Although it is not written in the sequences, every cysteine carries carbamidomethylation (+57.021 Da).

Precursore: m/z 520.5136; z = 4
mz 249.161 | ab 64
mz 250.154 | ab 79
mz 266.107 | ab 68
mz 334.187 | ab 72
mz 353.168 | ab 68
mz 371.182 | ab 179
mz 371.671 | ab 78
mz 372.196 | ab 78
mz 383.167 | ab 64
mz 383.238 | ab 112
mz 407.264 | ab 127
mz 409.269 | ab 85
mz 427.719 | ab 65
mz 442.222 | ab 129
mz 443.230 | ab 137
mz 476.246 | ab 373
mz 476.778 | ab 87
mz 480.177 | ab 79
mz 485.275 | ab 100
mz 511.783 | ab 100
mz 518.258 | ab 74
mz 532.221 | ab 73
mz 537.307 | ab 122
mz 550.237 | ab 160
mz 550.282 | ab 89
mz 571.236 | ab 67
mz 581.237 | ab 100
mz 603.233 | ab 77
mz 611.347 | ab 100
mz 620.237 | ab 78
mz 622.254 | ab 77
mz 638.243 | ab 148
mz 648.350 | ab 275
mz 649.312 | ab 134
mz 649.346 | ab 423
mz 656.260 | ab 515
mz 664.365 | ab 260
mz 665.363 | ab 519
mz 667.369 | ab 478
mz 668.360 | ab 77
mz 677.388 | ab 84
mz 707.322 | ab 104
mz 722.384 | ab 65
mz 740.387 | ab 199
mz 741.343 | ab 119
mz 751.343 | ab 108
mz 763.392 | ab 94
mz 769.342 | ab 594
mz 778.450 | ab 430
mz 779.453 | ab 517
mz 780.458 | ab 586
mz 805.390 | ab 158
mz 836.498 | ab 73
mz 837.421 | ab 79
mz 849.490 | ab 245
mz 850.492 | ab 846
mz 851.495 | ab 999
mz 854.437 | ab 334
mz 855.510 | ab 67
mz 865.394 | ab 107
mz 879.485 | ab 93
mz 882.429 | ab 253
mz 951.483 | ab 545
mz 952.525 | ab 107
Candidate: TDHGSTGILVFPNEDLHVK [fairly confident]
Elemental formula: C92H143N25O30
Calculated mass: 2078.0433 Da
Precursor error: -8.6 ppm
Share of listed intensity explained: 28%
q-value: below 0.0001
From protein: Legumain (LGMN, Q99538)
Peptide ends: one end was not made by the enzyme
Residues the ladder does not order: T1-G7, V10-F11, D15-L16, H17-K19
Assigned peaks:
mz 249.161 | ab 64 | ann none
mz 250.154 | ab 79 | ann none
mz 266.107 | ab 68 | ann none
mz 334.187 | ab 72 | ann none
mz 353.168 | ab 68 | ann none
mz 371.182 | ab 179 | ann none
mz 371.671 | ab 78 | ann none
mz 372.196 | ab 78 | ann none
mz 383.167 | ab 64 | ann int HGST
mz 383.238 | ab 112 | ann y3
mz 407.264 | ab 127 | ann none
mz 409.269 | ab 85 | ann none
mz 427.719 | ab 65 | ann y7 2+
mz 442.222 | ab 129 | ann none
mz 443.230 | ab 137 | ann none
mz 476.246 | ab 373 | ann y8 2+
mz 476.778 | ab 87 | ann none
mz 480.177 | ab 79 | ann b5-H2O
mz 485.275 | ab 100 | ann none
mz 511.783 | ab 100 | ann none
mz 518.258 | ab 74 | ann none
mz 532.221 | ab 73 | ann none
mz 537.307 | ab 122 | ann none
mz 550.237 | ab 160 | ann none
mz 550.282 | ab 89 | ann none
mz 571.236 | ab 67 | ann none
mz 581.237 | ab 100 | ann none
mz 603.233 | ab 77 | ann none
mz 611.347 | ab 100 | ann y5
mz 620.237 | ab 78 | ann none
mz 622.254 | ab 77 | ann none
mz 638.243 | ab 148 | ann b7-H2O
mz 648.350 | ab 275 | ann none
mz 649.312 | ab 134 | ann none
mz 649.346 | ab 423 | ann none
mz 656.260 | ab 515 | ann b7
mz 664.365 | ab 260 | ann none
mz 665.363 | ab 519 | ann none
mz 667.369 | ab 478 | ann none
mz 668.360 | ab 77 | ann none
mz 677.388 | ab 84 | ann none
mz 707.322 | ab 104 | ann none
mz 722.384 | ab 65 | ann y6-H2O
mz 740.387 | ab 199 | ann y6
mz 741.343 | ab 119 | ann a8
mz 751.343 | ab 108 | ann none
mz 763.392 | ab 94 | ann none
mz 769.342 | ab 594 | ann b8
mz 778.450 | ab 430 | ann none
mz 779.453 | ab 517 | ann none
mz 780.458 | ab 586 | ann none
mz 805.390 | ab 158 | ann none
mz 836.498 | ab 73 | ann none
mz 837.421 | ab 79 | ann none
mz 849.490 | ab 245 | ann none
mz 850.492 | ab 846 | ann none
mz 851.495 | ab 999 | ann none
mz 854.437 | ab 334 | ann y7
mz 855.510 | ab 67 | ann none
mz 865.394 | ab 107 | ann none
mz 879.485 | ab 93 | ann none
mz 882.429 | ab 253 | ann b9
mz 951.483 | ab 545 | ann y8
mz 952.525 | ab 107 | ann none

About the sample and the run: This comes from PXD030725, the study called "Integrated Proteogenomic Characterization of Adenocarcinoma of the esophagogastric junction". Sample source (organism): Homo sapiens. The proteins were cleaved with trypsin. Spectra from autoflex.